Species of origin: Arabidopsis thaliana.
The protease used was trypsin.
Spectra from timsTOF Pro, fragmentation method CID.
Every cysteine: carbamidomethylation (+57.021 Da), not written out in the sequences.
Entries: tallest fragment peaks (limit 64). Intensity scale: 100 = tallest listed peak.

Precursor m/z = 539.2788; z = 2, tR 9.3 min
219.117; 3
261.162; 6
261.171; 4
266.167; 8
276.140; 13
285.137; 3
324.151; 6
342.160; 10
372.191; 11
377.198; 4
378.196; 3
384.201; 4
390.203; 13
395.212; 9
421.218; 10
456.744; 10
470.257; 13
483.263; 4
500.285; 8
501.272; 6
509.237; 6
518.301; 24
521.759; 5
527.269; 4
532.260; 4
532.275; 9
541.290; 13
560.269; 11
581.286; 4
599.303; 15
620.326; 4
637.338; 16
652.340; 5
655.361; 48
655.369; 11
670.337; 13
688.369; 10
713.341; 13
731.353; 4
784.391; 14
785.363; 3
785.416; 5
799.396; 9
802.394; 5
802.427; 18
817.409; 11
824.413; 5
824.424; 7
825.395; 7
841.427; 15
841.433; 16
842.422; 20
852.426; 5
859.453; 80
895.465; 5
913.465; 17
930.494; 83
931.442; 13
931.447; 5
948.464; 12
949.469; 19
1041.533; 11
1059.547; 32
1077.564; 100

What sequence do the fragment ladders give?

Precursor: m/z 539.2788; charge: 2+; neutral mass: 1076.543 Da.

Stepping through the y ions from the C-terminus, beginning from water plus a proton (19.018):
y2 261.162: +242.144 = a mass that would fit E + L/I, or K + N
y3 390.203: +129.041 = E
y4 518.301: +128.098 = K
y5 655.361: +137.060 = H
y6 802.427: +147.066 = F
y7 859.453: +57.026 = G
y8 930.494: +71.041 = A
Spacing between the final y ion and MH+: 147.06 = F

b fragments, read from the N-terminus, starting with one proton (1.007):
b2 219.117: +218.110 = a mass that would fit A + F
b3 276.140: +57.023 = G
b5 560.269: +284.129 = a mass that would fit F + H
b6 688.369: +128.100 = K
b7 817.409: +129.040 = E
b8 931.447: +114.038 = N
Whole peptide (MH+, less water) minus the last b ion: 128.09 = K

FAGFHKENK matches; calculated mass 1076.540 Da.

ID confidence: 0.99
Fragment matches:
b2 219.117
y2 261.162
internal HK 266.167
b3 276.140
internal FH 285.137
internal GFH 342.160
y3-H2O 372.191
internal HKE-H2O 377.198
y3 390.203
internal HKE 395.212
y8-H2O++ 456.744
internal GFHK 470.257
y4-H2O 500.285
y4-NH3 501.272
y4 518.301
a5 532.275
b5 560.269
y5 655.361
b6 688.369
b7-H2O 799.396
y6 802.427
b7 817.409
y7-H2O 841.433
y7-NH3 842.422
y7 859.453
y8-NH3 913.465
y8 930.494
b8 931.447
parent 1077.564